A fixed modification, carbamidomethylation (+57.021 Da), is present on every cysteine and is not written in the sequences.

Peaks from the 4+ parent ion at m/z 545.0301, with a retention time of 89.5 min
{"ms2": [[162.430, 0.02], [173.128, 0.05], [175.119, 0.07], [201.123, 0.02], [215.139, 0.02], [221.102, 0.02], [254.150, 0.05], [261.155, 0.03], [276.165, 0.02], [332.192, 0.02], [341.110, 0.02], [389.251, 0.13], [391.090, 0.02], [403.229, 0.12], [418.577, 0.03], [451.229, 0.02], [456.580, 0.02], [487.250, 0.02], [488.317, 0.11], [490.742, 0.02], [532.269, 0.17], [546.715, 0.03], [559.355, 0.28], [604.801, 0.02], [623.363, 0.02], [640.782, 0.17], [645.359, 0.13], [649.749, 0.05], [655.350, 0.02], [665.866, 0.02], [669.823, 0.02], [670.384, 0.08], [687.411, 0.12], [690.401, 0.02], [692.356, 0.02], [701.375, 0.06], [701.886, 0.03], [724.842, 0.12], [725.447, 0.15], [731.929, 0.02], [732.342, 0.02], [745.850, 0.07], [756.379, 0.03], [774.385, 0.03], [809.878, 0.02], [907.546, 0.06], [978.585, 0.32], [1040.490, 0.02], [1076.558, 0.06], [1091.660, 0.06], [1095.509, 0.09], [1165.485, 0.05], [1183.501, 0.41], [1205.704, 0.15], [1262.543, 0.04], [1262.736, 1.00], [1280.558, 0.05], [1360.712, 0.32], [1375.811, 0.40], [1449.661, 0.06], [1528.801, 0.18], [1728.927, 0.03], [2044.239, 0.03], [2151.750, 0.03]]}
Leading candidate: N(+0.98)CDVHKLEEGPPLQAVLTR [98%]
Mods: deamidation on N1
Share of listed intensity explained: 28%
Cleavages seen: 10 of 18
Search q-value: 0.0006
Source protein: Pyruvate dehydrogenase E1 component subunit alpha (LOC113048780, A0A6P6K2V7)
Protein positions: 50-68
Fragment annotation: y1 at 175.119; y2 at 276.165; y3 at 389.251; b3 at 391.090; y4 at 488.317; y5 at 559.355; b11²⁺ at 640.782; y12²⁺ at 655.350; y6-NH3 at 670.384; y6 at 687.411; b13²⁺ at 745.850; b14²⁺ at 809.878; b10-H2O at 1165.485; b10 at 1183.501; b11-H2O at 1262.543; b11 at 1280.558

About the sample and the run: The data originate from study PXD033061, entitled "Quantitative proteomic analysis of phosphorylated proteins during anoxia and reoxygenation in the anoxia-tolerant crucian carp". Sample source (organism): Carassius carassius. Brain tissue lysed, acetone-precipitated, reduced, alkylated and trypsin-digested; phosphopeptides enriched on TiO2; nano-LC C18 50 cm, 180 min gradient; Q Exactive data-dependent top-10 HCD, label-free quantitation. Digestion was done with trypsin. Measured on Q Exactive.